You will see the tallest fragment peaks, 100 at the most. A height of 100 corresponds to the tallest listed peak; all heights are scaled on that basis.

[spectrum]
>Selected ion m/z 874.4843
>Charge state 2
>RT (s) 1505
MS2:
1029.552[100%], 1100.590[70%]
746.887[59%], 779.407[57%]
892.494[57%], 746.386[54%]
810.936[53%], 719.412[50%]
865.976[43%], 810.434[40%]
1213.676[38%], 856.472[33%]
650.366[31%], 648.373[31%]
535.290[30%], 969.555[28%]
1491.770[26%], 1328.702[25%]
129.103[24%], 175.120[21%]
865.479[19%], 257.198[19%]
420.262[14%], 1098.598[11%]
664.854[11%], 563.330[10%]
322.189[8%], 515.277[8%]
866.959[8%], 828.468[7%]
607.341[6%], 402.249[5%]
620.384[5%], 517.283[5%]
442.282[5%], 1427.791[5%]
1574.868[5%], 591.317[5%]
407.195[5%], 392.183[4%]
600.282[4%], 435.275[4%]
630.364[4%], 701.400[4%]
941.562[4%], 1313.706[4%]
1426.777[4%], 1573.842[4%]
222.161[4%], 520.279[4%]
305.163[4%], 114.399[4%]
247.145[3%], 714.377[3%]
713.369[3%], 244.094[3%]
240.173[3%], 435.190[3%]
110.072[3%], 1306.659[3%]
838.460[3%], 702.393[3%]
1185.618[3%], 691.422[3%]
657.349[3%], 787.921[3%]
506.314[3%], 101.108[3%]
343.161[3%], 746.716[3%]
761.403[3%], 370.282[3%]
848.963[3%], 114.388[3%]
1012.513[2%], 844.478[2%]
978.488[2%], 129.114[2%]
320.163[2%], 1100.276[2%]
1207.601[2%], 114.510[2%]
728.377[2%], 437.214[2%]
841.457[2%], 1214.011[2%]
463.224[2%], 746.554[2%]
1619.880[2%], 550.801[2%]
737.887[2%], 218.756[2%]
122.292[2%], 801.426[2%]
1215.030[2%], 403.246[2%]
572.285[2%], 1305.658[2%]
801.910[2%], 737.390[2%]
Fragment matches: 175.120 y1; 322.189 y2; 435.275 y3; 506.314 y4; 563.330 y5; 650.366 y6; 779.407 y7; 892.494 y8; 1029.552 y9; 515.277 y9^2+; 1100.590 y10; 550.801 y10^2+; 1213.676 y11; 607.341 y11^2+; 1328.702 y12; 664.854 y12^2+; 1491.770 y13; 746.386 y13^2+; 810.434 y14^2+; 257.198 b2; 420.262 b3; 535.290 b4; 648.373 b5; 719.412 b6; 856.472 b7; 969.555 b8; 1098.598 b9; 657.349 b12^2+; 1426.777 b13; 1573.842 b14; 305.163 y2-NH3; 761.403 y7-H2O; 801.426 y14-H2O^2+; 240.173 b2-NH3; 402.249 b3-H2O; 517.283 b4-H2O; 630.364 b5-H2O; 701.400 b6-H2O; 838.460 b7-H2O; 101.108 a1; 620.384 a5; 691.422 a6; 941.562 a8; 865.479 p-H2O^2+; 865.976 p-NH3^2+; 392.183 int YDL; 407.195 int KYD; 437.214 int DLAH; 463.224 int YDLA; 520.279 int KYDL; 110.072 H immonium; 129.114 R immonium; 746.887 y13^2+ isotope; 810.936 y14^2+ isotope; 1427.791 b13 isotope
Suggested sequence: KKYDLAHIESGAIFR (confident, 99%)
Backbone bonds with an ion: 14 of 14; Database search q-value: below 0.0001; Protein match: Adenylate kinase (adk, Q72AR0); Protein positions: 22-36; Taxon: Nitratidesulfovibrio vulgaris; Neutral mass: 1746.954 Da

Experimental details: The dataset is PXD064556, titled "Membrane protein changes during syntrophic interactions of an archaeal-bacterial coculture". Species in the dataset: Nitratidesulfovibrio vulgaris str. Hildenborough and Methanococcus maripaludis S2. The sample: material: whole cells; medium: CCMA medium, anaerobic, 37 °C; time: stationary phase. Proteolysis was carried out with trypsin. Mass spectrometer: Orbitrap Exploris 480. Fragmentation method: HCD.